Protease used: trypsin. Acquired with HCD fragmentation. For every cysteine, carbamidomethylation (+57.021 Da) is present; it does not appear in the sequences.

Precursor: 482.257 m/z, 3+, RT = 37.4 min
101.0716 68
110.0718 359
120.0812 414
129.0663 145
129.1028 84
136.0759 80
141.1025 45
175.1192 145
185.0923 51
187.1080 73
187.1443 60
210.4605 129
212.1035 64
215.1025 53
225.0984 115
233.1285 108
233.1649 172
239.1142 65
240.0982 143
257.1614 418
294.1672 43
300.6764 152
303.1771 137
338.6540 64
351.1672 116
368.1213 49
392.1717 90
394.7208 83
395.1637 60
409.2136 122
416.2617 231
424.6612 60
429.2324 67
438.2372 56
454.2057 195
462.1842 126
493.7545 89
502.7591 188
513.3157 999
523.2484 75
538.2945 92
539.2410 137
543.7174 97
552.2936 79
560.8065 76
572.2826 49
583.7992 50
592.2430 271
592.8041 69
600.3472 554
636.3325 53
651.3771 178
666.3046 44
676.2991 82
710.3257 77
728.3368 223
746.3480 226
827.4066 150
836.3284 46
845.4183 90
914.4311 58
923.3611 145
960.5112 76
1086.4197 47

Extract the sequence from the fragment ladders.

The precursor ion at m/z 482.257 carries charge 3+, so its neutral mass is 1443.749 Da.

Starting from water plus a proton (19.018), the y series reads from the C-terminus:
y1 175.1192: +156.1014 = R
y2 303.1771: +128.0579 = Q
y3 416.2617: +113.0846 = L/I
y4 513.3157: +97.0540 = P
y5 600.3472: +87.0315 = S
y 960.5112: +360.1640 = a gap, not read here
Last y ion to whole peptide (MH+): 484.25 = a gap, not read here

b-ion series, N-terminus onward, starting at 1.007 (a proton):
b 572.2826: +571.2753 = a gap, not read here
b 746.3480: +174.0654 = a gap consistent with S + S
b 845.4183: +99.0703 = V

b 572.2826 plus y 960.5112 differs from the neutral mass plus two protons by 87.03 = S

These steps get as far as (484.25 Da)S(174.0654 Da)VSPLQR, leaving the gaps open. Leu and Ile weigh the same, so both are written L.

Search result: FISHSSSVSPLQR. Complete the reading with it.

Gap 484.25 -> FISH (484.243)
Gap 174.0654 -> SS (174.064)
The peptide's calculated mass is 1443.747 Da.

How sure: high
Explained peaks: 175.12: y1; 303.18: y2; 416.26: y3; 513.32: y4; 257.16: y4++; 600.35: y5; 300.68: y5++; 960.51: y9; 592.80: y11++; 572.28: b5; 746.35: b7; 845.42: b8; 583.80: y11-H2O++; 728.34: b7-H2O; 827.41: b8-H2O; 914.43: b9-H2O; 233.16: a2; 185.09: internal SP; 187.11: internal SV; 225.10: internal SH; 101.07: imm. Q; 110.07: imm. H; 120.08: imm. F